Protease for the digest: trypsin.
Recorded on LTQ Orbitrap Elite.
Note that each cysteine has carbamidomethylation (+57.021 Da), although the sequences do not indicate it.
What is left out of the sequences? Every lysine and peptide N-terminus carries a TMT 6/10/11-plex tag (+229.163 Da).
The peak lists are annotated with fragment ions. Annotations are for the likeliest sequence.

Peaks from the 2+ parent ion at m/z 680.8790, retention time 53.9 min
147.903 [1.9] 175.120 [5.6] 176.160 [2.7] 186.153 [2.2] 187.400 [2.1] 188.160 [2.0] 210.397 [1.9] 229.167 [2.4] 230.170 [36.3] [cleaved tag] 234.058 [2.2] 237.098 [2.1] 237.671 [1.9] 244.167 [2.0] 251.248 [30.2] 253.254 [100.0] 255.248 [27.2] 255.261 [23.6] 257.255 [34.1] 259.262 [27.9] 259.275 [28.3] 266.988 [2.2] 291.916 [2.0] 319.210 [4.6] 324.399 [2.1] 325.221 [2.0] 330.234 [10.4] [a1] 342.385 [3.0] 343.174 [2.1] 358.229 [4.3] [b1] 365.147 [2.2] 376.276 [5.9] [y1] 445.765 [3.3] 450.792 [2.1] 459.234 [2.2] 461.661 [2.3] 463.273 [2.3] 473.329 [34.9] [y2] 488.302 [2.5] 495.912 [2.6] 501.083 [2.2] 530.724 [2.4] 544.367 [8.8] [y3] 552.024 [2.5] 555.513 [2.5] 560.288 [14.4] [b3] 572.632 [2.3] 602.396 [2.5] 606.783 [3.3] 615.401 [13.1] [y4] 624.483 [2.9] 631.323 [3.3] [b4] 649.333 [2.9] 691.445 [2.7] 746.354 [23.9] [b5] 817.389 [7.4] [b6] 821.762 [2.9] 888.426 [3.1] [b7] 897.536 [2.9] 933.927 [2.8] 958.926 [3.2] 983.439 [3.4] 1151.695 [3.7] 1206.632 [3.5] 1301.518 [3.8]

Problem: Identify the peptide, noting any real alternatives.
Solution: QSDAN(deam)AAPK
Certainty: 0.99

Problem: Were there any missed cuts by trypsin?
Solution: Zero missed sites.